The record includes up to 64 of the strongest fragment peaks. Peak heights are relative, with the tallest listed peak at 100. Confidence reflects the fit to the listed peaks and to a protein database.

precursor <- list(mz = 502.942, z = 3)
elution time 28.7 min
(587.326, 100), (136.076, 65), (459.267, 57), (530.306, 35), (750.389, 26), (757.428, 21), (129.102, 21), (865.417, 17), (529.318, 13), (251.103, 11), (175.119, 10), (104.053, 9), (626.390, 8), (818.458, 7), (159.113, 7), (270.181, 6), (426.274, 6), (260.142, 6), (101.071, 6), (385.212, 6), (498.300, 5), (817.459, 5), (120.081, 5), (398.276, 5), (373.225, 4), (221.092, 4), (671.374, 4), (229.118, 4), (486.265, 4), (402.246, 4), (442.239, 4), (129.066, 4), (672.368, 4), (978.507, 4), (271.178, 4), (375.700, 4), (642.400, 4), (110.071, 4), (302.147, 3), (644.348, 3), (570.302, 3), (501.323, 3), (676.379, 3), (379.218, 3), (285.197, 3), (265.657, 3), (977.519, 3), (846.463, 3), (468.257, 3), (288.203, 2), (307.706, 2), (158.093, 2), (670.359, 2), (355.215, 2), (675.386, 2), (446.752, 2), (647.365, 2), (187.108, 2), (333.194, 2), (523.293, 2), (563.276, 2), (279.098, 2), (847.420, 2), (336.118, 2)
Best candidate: MKLGVIDYGAGNLR
Certainty: 98%
Elemental formula: C66H111N19O19S
Bond coverage: 11 of 13
Protein: Imidazole glycerol phosphate synthase subunit HisH (hisH, B2UL24)
Order not shown by the fragments: M1-K2, G4-V5
Interpreted peaks:
(587.326, 100) = y6, (136.076, 65) = Imm-Y, (459.267, 57) = y4, (530.306, 35) = y5, (750.389, 26) = y7, (757.428, 21) = b7, (129.102, 21) = n/a, (865.417, 17) = y8, (529.318, 13) = b5, (251.103, 11) = internal DY-CO, (175.119, 10) = y1, (104.053, 9) = Imm-M, (626.390, 8) = n/a, (818.458, 7) = n/a, (159.113, 7) = n/a, (270.181, 6) = internal LGV, (426.274, 6) = n/a, (260.142, 6) = b2, (101.071, 6) = internal GA-CO, (385.212, 6) = n/a, (498.300, 5) = n/a, (817.459, 5) = n/a, (120.081, 5) = n/a, (398.276, 5) = internal KLGV, (373.225, 4) = b3, (221.092, 4) = internal YG, (671.374, 4) = n/a, (229.118, 4) = internal ID, (486.265, 4) = n/a, (402.246, 4) = y3, (442.239, 4) = y4-NH3, (129.066, 4) = internal GA, (672.368, 4) = n/a, (978.507, 4) = y9, (271.178, 4) = y2-NH3, (375.700, 4) = y7^2, (642.400, 4) = b6, (110.071, 4) = n/a, (302.147, 3) = n/a, (644.348, 3) = n/a, (570.302, 3) = y6-NH3, (501.323, 3) = a5, (676.379, 3) = n/a, (379.218, 3) = b7^2, (285.197, 3) = n/a, (265.657, 3) = y5^2, (977.519, 3) = b9, (846.463, 3) = n/a, (468.257, 3) = n/a, (288.203, 2) = y2, (307.706, 2) = n/a, (158.093, 2) = y1-NH3, (670.359, 2) = n/a, (355.215, 2) = b3-H2O, (675.386, 2) = n/a, (446.752, 2) = n/a, (647.365, 2) = n/a, (187.108, 2) = n/a, (333.194, 2) = n/a, (523.293, 2) = n/a, (563.276, 2) = n/a, (279.098, 2) = internal DY, (847.420, 2) = n/a, (336.118, 2) = internal DYG

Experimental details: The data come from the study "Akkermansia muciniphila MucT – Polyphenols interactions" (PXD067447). Sample species: Akkermansia muciniphila ATCC BAA-835. Sample details: strain: MucT (ATCC BAA-835); material: cells; medium: basal medium; treatment: vehicle control; time: 12 h. Cleaved with trypsin. Data were collected with HCD fragmentation on Orbitrap Exploris 480.